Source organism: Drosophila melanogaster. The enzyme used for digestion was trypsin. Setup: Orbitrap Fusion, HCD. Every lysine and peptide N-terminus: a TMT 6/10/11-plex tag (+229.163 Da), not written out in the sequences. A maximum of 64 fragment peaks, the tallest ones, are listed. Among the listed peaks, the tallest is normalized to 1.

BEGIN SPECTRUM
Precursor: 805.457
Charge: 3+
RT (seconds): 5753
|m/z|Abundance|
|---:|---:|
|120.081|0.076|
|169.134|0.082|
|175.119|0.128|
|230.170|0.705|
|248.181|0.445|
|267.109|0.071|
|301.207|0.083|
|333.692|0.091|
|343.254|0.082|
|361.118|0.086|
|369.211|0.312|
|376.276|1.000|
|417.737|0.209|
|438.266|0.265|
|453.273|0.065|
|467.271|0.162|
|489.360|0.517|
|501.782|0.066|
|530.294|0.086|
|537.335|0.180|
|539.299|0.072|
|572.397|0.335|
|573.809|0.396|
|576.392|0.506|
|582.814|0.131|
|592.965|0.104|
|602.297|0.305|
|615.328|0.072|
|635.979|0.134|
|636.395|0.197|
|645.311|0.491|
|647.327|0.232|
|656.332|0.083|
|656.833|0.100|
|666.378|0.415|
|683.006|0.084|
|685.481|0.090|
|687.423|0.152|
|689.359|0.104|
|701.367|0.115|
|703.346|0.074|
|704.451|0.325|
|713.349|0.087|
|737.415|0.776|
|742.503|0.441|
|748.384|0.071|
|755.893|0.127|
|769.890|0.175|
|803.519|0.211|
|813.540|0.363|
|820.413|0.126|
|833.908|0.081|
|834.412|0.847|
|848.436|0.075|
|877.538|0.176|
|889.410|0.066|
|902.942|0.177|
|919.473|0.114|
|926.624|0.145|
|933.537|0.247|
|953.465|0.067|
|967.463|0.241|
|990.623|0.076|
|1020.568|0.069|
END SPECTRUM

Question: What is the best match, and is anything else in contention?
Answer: AHVEAPVSGSM(+15.99)ILAGIM(+15.99)LK [99%]

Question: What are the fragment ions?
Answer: 230.170 is intact tag, 301.207 is b1, 333.692 is b4²⁺, 369.211 is b5²⁺, 376.276 is y1, 417.737 is b6²⁺, 438.266 is b2, 467.271 is b7²⁺, 489.360 is y2, 501.782 is b8-H2O²⁺, 530.294 is b9-H2O²⁺, 537.335 is b3, 539.299 is b9²⁺, 572.397 is y3-CH4SO, 573.809 is b10-H2O²⁺, 582.814 is b10²⁺, 636.395 is y3, 647.327 is b11-H2O²⁺, 656.332 is b11²⁺, 656.833 is b11²⁺ iso1, 666.378 is b4, 685.481 is y4-CH4SO, 737.415 is b5, 742.503 is y5-CH4SO, 813.540 is y6-CH4SO, 877.538 is y6, 926.624 is y7-CH4SO, 933.537 is b7, 990.623 is y7, 1020.568 is b8

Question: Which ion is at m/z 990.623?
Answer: The m/z 990.623 peak is y7, meaning the last 7 residues (LAGIMLK), charge 1+.

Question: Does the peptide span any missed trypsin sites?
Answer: There are none.

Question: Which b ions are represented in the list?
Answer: b1, b2, b3, b4, b5, b6, b7, b8, b9, b10 and b11.